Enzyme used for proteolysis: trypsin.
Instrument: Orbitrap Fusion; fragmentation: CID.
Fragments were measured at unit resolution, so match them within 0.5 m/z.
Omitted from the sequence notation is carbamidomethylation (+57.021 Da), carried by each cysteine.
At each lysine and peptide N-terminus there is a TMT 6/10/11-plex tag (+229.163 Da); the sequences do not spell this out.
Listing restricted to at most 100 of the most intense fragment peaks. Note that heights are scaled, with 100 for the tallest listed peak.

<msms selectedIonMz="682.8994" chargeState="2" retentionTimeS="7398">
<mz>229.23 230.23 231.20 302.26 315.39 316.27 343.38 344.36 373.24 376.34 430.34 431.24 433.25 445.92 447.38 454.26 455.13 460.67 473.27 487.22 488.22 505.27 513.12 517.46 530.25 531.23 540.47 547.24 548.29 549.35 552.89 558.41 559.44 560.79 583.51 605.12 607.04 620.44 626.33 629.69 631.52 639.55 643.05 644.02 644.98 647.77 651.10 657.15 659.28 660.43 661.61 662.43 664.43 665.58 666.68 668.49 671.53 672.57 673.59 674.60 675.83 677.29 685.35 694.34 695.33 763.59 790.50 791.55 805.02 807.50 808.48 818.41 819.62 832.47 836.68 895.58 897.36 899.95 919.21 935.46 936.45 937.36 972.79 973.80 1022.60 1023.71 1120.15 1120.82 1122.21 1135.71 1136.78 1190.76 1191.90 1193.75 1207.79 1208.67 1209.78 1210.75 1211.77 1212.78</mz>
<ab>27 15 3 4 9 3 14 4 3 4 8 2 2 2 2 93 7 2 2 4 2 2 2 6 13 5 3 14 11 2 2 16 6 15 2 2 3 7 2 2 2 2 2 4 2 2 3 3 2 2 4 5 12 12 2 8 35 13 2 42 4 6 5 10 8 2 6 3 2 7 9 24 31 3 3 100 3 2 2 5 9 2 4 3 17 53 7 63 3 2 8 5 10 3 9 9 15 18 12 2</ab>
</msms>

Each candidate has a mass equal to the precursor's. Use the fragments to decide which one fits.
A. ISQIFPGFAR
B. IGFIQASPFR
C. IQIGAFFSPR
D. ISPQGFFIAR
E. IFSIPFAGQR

Option A. Count the b and y ions that match: 12 for A, 6 for B, 4 for C, 5 for D and 5 for E.

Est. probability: 99%
Assigned peaks:
y2-NH3	229.23
a1	315.39
b1	343.38
y3-NH3	376.34
b2	430.34
b2 M+1	431.24
a3 or y5-NH3	530.25
b3-H2O	540.47
y5	547.24
b3	558.41
b3 M+1	559.44
b4	671.53
b4 M+1	672.57
y6	694.34
y7	807.50
b5	818.41
y8	935.46
b7	972.79
b7 M+1	973.80
y9	1022.60
b9	1190.76